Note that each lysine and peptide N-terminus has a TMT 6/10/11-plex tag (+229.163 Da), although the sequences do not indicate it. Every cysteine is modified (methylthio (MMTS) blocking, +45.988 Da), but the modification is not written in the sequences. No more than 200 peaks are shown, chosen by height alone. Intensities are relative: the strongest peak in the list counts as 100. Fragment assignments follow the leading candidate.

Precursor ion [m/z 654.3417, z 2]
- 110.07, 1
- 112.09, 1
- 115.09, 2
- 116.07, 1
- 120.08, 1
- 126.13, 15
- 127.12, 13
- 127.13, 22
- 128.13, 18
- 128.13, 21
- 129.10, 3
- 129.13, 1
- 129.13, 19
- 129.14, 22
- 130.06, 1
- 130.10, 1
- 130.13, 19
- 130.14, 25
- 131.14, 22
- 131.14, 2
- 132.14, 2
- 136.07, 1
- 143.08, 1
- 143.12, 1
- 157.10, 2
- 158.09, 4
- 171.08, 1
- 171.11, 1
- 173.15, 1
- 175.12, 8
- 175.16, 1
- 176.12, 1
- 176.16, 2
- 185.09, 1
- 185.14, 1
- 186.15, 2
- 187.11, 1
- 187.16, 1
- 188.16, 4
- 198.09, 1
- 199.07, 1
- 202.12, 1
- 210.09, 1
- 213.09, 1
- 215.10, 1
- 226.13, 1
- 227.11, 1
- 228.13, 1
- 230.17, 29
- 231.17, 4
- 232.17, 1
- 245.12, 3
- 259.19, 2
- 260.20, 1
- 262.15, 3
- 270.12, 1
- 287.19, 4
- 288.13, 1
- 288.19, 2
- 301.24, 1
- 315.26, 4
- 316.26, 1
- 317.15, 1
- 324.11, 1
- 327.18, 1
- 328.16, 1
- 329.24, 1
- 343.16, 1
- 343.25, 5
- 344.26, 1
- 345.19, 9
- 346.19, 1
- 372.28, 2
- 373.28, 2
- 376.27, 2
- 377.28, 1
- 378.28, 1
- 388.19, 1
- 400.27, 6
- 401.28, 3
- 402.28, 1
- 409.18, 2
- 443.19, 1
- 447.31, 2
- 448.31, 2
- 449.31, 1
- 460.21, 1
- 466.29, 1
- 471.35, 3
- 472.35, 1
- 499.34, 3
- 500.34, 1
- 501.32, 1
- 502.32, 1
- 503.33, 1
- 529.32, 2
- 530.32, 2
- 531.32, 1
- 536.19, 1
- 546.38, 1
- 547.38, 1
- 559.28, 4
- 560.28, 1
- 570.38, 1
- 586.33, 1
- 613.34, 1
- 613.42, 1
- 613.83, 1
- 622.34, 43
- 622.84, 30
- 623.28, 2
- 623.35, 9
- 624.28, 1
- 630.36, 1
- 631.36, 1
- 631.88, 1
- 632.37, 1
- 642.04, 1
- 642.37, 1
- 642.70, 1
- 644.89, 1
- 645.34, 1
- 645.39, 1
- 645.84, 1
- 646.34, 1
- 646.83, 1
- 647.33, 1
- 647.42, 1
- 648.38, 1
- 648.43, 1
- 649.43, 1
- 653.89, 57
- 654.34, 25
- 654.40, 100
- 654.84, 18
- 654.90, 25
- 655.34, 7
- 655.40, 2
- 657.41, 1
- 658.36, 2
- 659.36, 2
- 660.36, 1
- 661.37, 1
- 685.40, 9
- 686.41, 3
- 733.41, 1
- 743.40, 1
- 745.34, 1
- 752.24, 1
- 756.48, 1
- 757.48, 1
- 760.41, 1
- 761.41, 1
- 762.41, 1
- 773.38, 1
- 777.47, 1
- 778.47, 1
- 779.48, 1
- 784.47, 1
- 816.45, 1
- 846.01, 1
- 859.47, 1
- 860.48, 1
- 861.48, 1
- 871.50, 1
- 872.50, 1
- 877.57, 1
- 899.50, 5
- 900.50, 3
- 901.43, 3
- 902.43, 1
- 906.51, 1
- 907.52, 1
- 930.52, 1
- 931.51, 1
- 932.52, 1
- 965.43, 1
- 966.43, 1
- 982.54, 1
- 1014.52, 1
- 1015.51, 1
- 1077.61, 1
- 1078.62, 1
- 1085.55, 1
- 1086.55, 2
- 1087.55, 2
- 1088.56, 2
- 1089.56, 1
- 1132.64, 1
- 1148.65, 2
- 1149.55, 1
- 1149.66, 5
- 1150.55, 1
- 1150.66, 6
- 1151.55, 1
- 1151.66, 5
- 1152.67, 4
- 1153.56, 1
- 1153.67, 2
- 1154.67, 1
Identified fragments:
175.12,y1 +R
262.15,y2 +S
409.18,y3 +M[Oxidation]
623.28,y5 +VD
965.43,y9
343.25,b1 +I
400.27,b2 +G
499.34,b3 +V
570.38,b4 +A
685.40,b5 +D
784.47,b6 +V
899.50,b7 +D
158.09,y1-NH3
245.12,y2-NH3
345.19,y3-CH4SO
460.21,y4-CH4SO
559.28,y5-CH4SO
745.34,y7-CH4SO
901.43,y9-CH4SO
982.54,b8-CH4SO
315.26,a1
372.28,a2
471.35,a3
657.41,a5
756.48,a6
871.50,a7
622.34,precursor-CH4SO^2
645.34,precursor-H2O^2
654.34,precursor^2
228.13,internal GVA
343.16,internal GVAD
112.09,imm R-NH3
230.17,whole tag
126.13,reporter
127.12,reporter
127.13,reporter
128.13,reporter
128.13,reporter
129.13,reporter
129.13,reporter
129.14,reporter
130.13,reporter
130.14,reporter
131.14,reporter
131.14,reporter
132.14,reporter M+1
176.12,y1 M+1
231.17,whole tag M+1
232.17,whole tag M+2
316.26,a1 M+1
344.26,b1 M+1
346.19,y3-CH4SO M+1
401.28,b2 M+1
402.28,b2 M+2
472.35,a3 M+1
500.34,b3 M+1
560.28,y5-CH4SO M+1
622.84,precursor-CH4SO^2 M+1
623.35,precursor-CH4SO^2 M+2
624.28,y5 M+1
645.84,precursor-H2O^2 M+1
646.34,precursor-H2O^2 M+2
654.84,precursor^2 M+1
655.34,precursor^2 M+2
686.41,b5 M+1
757.48,a6 M+1
872.50,a7 M+1
900.50,b7 M+1
902.43,y9-CH4SO M+1
966.43,y9 M+1
Best match: IGVADVDM[Oxidation]SR
How sure: near certain, 99%
Molecular formula: C51[13C]4H95N14[15N]O19S
Calculated mass: 1306.6754 Da
Bonds covered: 9 of 9
Observed mass: 1306.669 Da
Order not fixed by the main ion series: none
Likely co-fragmented peptide: GLEETVAK, 2+, precursor 652.89. Ions: y1 376.27, y2 447.31, b3 529.32, y3 546.38, y4 647.42, b4 658.36

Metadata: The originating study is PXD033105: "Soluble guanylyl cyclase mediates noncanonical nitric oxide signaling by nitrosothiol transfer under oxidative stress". Species listed for the study: Mus musculus and Rattus norvegicus. Digestion protease: trypsin. Measurements were performed with Q Exactive HF as the instrument.